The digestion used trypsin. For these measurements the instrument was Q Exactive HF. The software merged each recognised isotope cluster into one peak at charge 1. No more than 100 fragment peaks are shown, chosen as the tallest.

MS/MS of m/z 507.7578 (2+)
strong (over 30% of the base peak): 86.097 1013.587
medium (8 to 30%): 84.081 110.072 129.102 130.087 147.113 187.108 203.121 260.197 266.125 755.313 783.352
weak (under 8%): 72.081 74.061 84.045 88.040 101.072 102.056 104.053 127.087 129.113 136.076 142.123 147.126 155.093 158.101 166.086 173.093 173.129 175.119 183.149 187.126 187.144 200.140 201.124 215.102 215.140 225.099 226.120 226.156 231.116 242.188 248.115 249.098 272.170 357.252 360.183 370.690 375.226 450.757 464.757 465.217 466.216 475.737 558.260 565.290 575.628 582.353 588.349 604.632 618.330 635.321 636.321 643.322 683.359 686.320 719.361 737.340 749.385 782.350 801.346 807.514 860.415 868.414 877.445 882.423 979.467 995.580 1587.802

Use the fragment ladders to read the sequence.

For precursor m/z 507.7578 and charge 2+: neutral mass 1013.501 Da.

Take water plus a proton (19.018) as the start and read the y series from the C-terminus:
y1 147.113: +128.095 = K
y2 260.197: +113.084 = L/I
y3 375.226: +115.029 = D
y(n) 749.385: +374.159 = an open gap
y(n) 877.445: +128.060 = Q
From the end of the y ladder to the whole peptide (MH+): 137.06 = H

Beginning at a proton (1.007), read the b ions from the N-terminus:
b2 266.125: +265.118 = a gap consistent with H + Q
b(n) 755.313: +489.188 = an open gap
From the end of the b ladder to the whole peptide (MH+, less water): 241.18 = a gap consistent with K + L/I

Putting the steps together: HQ(374.159 Da)DLK. This is not a full sequence. Mass does not tell L from I, so L stands for either.

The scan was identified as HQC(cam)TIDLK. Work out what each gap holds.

C(cam)TI weighs 374.162, for the gap of 374.159.
Calculated mass 1013.496 Da; observed 1013.501 Da.

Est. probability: 99%
Peak annotations:
imm(T) 74.061
imm(Q-17) 84.045
imm(K-17) 84.081
imm(L/I) 86.097
imm(D) 88.040
imm(Q) 101.072
imm(H) 110.072
y1-18 129.102
y1-17 130.087
y1 147.113
y2-18 242.188
b2-18 248.115
b2-17 249.098
y2 260.197
b2 266.125
y3 375.226
y6 749.385
b6 755.313
y7-17 860.415
y7 877.445